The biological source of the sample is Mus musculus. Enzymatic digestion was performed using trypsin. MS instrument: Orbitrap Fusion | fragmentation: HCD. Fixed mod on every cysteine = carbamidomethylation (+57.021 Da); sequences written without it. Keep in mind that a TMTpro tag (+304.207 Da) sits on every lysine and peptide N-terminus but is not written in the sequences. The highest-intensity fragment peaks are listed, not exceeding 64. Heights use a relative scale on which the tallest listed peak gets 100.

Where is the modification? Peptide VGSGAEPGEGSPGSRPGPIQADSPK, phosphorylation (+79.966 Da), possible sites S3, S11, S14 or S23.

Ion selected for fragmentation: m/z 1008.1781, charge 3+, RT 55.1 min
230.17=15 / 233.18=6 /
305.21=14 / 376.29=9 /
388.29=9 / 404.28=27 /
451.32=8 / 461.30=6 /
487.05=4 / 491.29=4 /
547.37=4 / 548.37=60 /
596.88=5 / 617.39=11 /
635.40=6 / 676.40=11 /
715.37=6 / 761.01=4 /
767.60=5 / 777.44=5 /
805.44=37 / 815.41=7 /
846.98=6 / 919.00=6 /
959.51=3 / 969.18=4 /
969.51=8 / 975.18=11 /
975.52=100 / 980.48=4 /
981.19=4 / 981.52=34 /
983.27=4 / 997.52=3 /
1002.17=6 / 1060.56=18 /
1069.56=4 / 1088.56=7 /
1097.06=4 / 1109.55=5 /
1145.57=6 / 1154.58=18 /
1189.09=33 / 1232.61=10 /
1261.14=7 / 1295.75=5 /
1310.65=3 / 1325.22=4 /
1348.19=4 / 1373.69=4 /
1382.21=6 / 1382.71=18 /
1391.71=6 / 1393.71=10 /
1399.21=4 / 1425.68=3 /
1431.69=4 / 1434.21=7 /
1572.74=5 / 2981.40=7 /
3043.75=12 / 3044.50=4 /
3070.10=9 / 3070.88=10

Result: site S23, VGSGAEPGEGSPGSRPGPIQADS(ph)PK. With the modification on S23 there is a fit to b15²⁺ at 815.41, b22²⁺ at 1154.58 and y10 at 1393.71; with it on S14 there is not. S23, not S11, is consistent with b15²⁺ at 815.41, b22²⁺ at 1154.58 and y10 at 1393.71. A fit to b5 at 676.40, b6 at 805.44 and b22²⁺ at 1154.58 is obtained with S23 and not with S3.

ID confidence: 0.99
Identified fragments:
- intact tag, 305.21
- a1, 376.29
- b1, 404.28
- y1, 451.32
- b2, 461.30
- y2, 548.37
- y3-H3PO4, 617.39
- b5, 676.40
- y3, 715.37
- a6, 777.44
- b6, 805.44
- b15²⁺, 815.41
- y14-H3PO4²⁺, 846.98
- y16-H3PO4²⁺, 919.00
- b8, 959.51
- precursor-H3PO4³⁺, 975.52
- b19²⁺, 997.52
- precursor-H2O³⁺, 1002.17
- y19-H3PO4²⁺, 1060.56
- b9, 1088.56
- b21²⁺, 1097.06
- y19²⁺, 1109.55
- b10, 1145.57
- b22²⁺, 1154.58
- b23-H3PO4²⁺, 1189.09
- b11, 1232.61
- y24-H3PO4²⁺, 1261.14
- y10, 1393.71